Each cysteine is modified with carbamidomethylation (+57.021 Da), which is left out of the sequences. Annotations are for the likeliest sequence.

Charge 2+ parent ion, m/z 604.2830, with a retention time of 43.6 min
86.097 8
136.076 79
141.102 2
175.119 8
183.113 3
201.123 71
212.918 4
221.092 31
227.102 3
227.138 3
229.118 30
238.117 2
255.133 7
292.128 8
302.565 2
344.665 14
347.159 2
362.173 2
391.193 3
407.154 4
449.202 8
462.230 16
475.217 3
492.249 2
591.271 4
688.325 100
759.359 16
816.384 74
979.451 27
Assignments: 175.12 y1 +R, 391.19 y3 +SE, 462.23 y4 +A, 591.27 y5 +E, 688.33 y6 +P, 344.67 y6²⁺, 759.36 y7 +A, 816.38 y8 +G, 979.45 y9 +Y, 229.12 b2 +DL, 449.20 b4 +YG, 201.12 a2, 221.09 internal YG, 227.10 internal PE, 292.13 internal YGA, 86.10 L/I immonium, 136.08 Y immonium
Interpretation: DLYGAPEASER
Est. probability: 0.99
Modifications: none
Elemental formula: C51H78N14O20
Precursor mass error: -0.2 ppm
Bonds covered: 8 of 10
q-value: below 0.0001
Source protein: CTP synthase (NMQ05_06785, A0ACD4B9K5)
Residues: 466-476
Order not fixed by the main ion series: D1-L2, S9-E10

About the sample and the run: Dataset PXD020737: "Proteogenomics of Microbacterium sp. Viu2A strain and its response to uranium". Material from Microbacterium sp. was analysed. The digest was prepared with trypsin. Note that the instrument was Q Exactive HF.